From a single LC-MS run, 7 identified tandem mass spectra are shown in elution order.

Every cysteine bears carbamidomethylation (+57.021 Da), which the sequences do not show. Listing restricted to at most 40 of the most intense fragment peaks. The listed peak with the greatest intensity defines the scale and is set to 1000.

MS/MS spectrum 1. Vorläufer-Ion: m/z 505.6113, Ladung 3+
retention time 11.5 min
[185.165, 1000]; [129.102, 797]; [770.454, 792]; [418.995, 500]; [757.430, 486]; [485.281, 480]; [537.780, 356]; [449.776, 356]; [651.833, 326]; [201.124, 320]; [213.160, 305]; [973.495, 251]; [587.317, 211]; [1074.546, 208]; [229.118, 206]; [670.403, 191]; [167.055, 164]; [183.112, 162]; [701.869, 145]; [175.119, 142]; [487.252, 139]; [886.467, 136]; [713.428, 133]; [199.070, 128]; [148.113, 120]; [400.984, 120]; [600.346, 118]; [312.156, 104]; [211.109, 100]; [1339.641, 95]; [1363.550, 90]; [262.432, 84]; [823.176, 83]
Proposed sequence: IVEVTSESGKPVNR (prob. 0.99)
What each peak is:
[185.165, 1000] a2; [129.102, 797] ?; [770.454, 792] ?; [418.995, 500] ?; [757.430, 486] y7; [485.281, 480] y4; [537.780, 356] y10++; [449.776, 356] ?; [651.833, 326] y12++; [201.124, 320] internal VT; [213.160, 305] b2; [973.495, 251] y9; [587.317, 211] y11++; [1074.546, 208] y10; [229.118, 206] internal VE; [670.403, 191] y6; [167.055, 164] ?; [183.112, 162] internal VT-H2O; [701.869, 145] ?; [175.119, 142] y1; [487.252, 139] y9++; [886.467, 136] y8; [713.428, 133] ?; [199.070, 128] ?; [148.113, 120] ?; [400.984, 120] ?; [600.346, 118] ?; [312.156, 104] ?; [211.109, 100] internal VE-H2O; [1339.641, 95] ?; [1363.550, 90] ?; [262.432, 84] ?; [823.176, 83] ?

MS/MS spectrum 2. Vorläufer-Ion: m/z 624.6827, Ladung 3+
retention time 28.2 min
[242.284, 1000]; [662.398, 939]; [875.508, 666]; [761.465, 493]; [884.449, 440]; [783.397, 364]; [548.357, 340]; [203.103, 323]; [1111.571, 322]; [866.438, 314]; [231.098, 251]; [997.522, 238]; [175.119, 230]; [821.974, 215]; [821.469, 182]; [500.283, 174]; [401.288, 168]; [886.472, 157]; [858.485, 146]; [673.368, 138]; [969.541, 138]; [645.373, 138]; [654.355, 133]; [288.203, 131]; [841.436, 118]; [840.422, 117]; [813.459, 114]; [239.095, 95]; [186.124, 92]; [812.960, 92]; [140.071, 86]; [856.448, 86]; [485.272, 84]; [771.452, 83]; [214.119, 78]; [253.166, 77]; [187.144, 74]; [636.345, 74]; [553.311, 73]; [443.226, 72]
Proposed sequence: LPSGQQATTLLELMTIR (prob. 0.90)
What each peak is:
[242.284, 1000] ?; [662.398, 939] ?; [875.508, 666] y7; [761.465, 493] ?; [884.449, 440] b9; [783.397, 364] b8; [548.357, 340] ?; [203.103, 323] ?; [1111.571, 322] ?; [866.438, 314] b9-H2O; [231.098, 251] ?; [997.522, 238] b10; [175.119, 230] y1; [821.974, 215] ?; [821.469, 182] ?; [500.283, 174] ?; [401.288, 168] ?; [886.472, 157] ?; [858.485, 146] y7-NH3; [673.368, 138] ?; [969.541, 138] a10; [645.373, 138] ?; [654.355, 133] ?; [288.203, 131] y2; [841.436, 118] ?; [840.422, 117] ?; [813.459, 114] ?; [239.095, 95] ?; [186.124, 92] y3-H2O++; [812.960, 92] ?; [140.071, 86] ?; [856.448, 86] a9; [485.272, 84] ?; [771.452, 83] ?; [214.119, 78] ?; [253.166, 77] ?; [187.144, 74] ?; [636.345, 74] ?; [553.311, 73] ?; [443.226, 72] ?

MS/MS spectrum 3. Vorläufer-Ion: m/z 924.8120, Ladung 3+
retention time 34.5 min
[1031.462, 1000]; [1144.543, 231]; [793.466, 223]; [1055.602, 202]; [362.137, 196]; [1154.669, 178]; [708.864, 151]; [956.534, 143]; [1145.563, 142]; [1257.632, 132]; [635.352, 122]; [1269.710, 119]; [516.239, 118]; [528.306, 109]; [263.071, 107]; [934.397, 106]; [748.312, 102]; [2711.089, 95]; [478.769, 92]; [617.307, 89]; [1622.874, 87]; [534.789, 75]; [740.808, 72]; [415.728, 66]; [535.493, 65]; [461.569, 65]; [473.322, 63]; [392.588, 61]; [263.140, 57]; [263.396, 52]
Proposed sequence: QQRPLAVYVVDM(+15.99)VLLPGEMFGEHK (prob. 0.90)
What each peak is:
[1031.462, 1000] y9; [1144.543, 231] y10; [793.466, 223] b7; [1055.602, 202] b9; [362.137, 196] internal VDM(+15.99); [1154.669, 178] b10; [708.864, 151] b12++; [956.534, 143] b8; [1145.563, 142] ?; [1257.632, 132] y11; [635.352, 122] b11++; [1269.710, 119] b11; [516.239, 118] y9++; [528.306, 109] b9++; [263.071, 107] internal DM(+15.99); [934.397, 106] y8; [748.312, 102] ?; [2711.089, 95] ?; [478.769, 92] b8++; [617.307, 89] y5; [1622.874, 87] ?; [534.789, 75] ?; [740.808, 72] ?; [415.728, 66] ?; [535.493, 65] ?; [461.569, 65] ?; [473.322, 63] ?; [392.588, 61] ?; [263.140, 57] internal VY; [263.396, 52] ?

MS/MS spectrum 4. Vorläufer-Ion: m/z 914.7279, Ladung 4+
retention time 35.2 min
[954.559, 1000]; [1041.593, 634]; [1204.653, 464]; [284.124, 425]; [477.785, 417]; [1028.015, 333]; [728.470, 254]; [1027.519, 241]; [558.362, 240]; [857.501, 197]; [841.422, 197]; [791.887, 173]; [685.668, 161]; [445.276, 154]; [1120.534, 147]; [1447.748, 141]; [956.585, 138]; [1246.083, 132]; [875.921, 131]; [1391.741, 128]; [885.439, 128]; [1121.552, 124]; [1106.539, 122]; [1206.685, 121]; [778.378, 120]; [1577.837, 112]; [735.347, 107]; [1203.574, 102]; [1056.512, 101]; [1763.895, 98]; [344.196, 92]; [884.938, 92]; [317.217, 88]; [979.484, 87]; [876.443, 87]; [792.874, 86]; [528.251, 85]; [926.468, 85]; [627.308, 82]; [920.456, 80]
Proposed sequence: VLPADPFVINHPDEHLVSVEGWYSPEGIIQGIK (prob. 0.90)
What each peak is:
[954.559, 1000] y9; [1041.593, 634] y10; [1204.653, 464] y11; [284.124, 425] internal PAD; [477.785, 417] y9++; [1028.015, 333] ?; [728.470, 254] y7; [1027.519, 241] ?; [558.362, 240] y5; [857.501, 197] y8; [841.422, 197] b15++; [791.887, 173] ?; [685.668, 161] ?; [445.276, 154] y4; [1120.534, 147] ?; [1447.748, 141] y13; [956.585, 138] ?; [1246.083, 132] ?; [875.921, 131] ?; [1391.741, 128] ?; [885.439, 128] ?; [1121.552, 124] ?; [1106.539, 122] ?; [1206.685, 121] ?; [778.378, 120] ?; [1577.837, 112] ?; [735.347, 107] ?; [1203.574, 102] ?; [1056.512, 101] ?; [1763.895, 98] ?; [344.196, 92] internal PFV; [884.938, 92] ?; [317.217, 88] y3; [979.484, 87] ?; [876.443, 87] ?; [792.874, 86] ?; [528.251, 85] ?; [926.468, 85] ?; [627.308, 82] ?; [920.456, 80] ?

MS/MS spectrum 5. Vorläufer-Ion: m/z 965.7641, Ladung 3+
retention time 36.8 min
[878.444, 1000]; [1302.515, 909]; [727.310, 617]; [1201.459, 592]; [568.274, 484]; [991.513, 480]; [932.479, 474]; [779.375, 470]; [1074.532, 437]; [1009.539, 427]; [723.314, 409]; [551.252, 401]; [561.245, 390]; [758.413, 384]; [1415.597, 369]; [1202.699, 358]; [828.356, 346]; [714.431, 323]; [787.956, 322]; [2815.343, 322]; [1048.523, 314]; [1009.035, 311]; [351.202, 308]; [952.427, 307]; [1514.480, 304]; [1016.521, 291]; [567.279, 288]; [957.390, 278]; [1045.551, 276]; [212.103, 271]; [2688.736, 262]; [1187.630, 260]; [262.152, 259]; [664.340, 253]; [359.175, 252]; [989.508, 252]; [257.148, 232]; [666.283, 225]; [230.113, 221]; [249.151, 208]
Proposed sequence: FQM(+15.99)SNVQTWLSAALTDEETCTDGFK (prob. 0.90)
What each peak is:
[878.444, 1000] ?; [1302.515, 909] y11; [727.310, 617] y6; [1201.459, 592] y10; [568.274, 484] ?; [991.513, 480] ?; [932.479, 474] ?; [779.375, 470] ?; [1074.532, 437] ?; [1009.539, 427] ?; [723.314, 409] b6; [551.252, 401] ?; [561.245, 390] ?; [758.413, 384] ?; [1415.597, 369] y12; [1202.699, 358] ?; [828.356, 346] y7; [714.431, 323] ?; [787.956, 322] ?; [2815.343, 322] ?; [1048.523, 314] ?; [1009.035, 311] ?; [351.202, 308] y3; [952.427, 307] b8; [1514.480, 304] ?; [1016.521, 291] ?; [567.279, 288] y5; [957.390, 278] y8; [1045.551, 276] ?; [212.103, 271] internal SAA-H2O; [2688.736, 262] ?; [1187.630, 260] ?; [262.152, 259] ?; [664.340, 253] ?; [359.175, 252] ?; [989.508, 252] ?; [257.148, 232] ?; [666.283, 225] ?; [230.113, 221] internal SAA; [249.151, 208] ?

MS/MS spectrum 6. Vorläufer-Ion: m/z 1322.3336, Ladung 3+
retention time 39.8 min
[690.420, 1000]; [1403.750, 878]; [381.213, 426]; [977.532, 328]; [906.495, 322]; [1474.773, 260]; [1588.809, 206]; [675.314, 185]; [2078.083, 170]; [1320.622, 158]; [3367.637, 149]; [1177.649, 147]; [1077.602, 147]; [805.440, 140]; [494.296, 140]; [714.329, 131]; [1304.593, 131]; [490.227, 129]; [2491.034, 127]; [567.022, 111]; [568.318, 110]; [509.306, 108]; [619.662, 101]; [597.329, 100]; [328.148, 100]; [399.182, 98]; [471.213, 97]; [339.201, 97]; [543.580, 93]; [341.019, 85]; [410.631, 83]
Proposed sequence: GPIQLSWNFNYGPAGTAIGFDGLNAPETVATDPVISFK (prob. 0.90)
What each peak is:
[690.420, 1000] y6; [1403.750, 878] y13; [381.213, 426] y3; [977.532, 328] y9; [906.495, 322] y8; [1474.773, 260] y14; [1588.809, 206] y15; [675.314, 185] ?; [2078.083, 170] y20; [1320.622, 158] b11; [3367.637, 149] ?; [1177.649, 147] y11; [1077.602, 147] ?; [805.440, 140] y7; [494.296, 140] y4; [714.329, 131] ?; [1304.593, 131] ?; [490.227, 129] ?; [2491.034, 127] ?; [567.022, 111] ?; [568.318, 110] ?; [509.306, 108] b5; [619.662, 101] ?; [597.329, 100] ?; [328.148, 100] internal PET; [399.182, 98] ?; [471.213, 97] ?; [339.201, 97] internal PIQ; [543.580, 93] ?; [341.019, 85] ?; [410.631, 83] ?

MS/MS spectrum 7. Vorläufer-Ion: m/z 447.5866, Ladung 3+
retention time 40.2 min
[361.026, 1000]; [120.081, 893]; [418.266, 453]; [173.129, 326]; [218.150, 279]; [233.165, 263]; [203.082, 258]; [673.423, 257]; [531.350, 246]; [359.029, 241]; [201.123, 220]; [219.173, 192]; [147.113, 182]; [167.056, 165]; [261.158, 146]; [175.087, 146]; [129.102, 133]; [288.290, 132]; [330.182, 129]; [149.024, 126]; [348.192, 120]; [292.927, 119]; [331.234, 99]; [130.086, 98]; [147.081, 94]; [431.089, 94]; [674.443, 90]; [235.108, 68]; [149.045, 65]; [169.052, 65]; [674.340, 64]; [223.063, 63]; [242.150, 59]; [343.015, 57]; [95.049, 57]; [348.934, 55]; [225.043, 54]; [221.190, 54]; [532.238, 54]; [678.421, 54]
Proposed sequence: LFSLSDFLSLAK (prob. 0.99)
What each peak is:
[361.026, 1000] ?; [120.081, 893] immonium F; [418.266, 453] y4; [173.129, 326] ?; [218.150, 279] y2; [233.165, 263] a2; [203.082, 258] ?; [673.423, 257] ?; [531.350, 246] y5; [359.029, 241] ?; [201.123, 220] y2-NH3; [219.173, 192] ?; [147.113, 182] y1; [167.056, 165] ?; [261.158, 146] b2; [175.087, 146] ?; [129.102, 133] y1-H2O; [288.290, 132] ?; [330.182, 129] b3-H2O; [149.024, 126] ?; [348.192, 120] b3; [292.927, 119] ?; [331.234, 99] y3; [130.086, 98] y1-NH3; [147.081, 94] ?; [431.089, 94] ?; [674.443, 90] ?; [235.108, 68] internal FS; [149.045, 65] ?; [169.052, 65] ?; [674.340, 64] ?; [223.063, 63] ?; [242.150, 59] ?; [343.015, 57] ?; [95.049, 57] ?; [348.934, 55] ?; [225.043, 54] ?; [221.190, 54] ?; [532.238, 54] ?; [678.421, 54] y6

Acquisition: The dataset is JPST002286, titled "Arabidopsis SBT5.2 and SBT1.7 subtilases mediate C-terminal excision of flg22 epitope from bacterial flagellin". The protease used was trypsin. The spectra come from Q Exactive, and fragmentation was by HCD.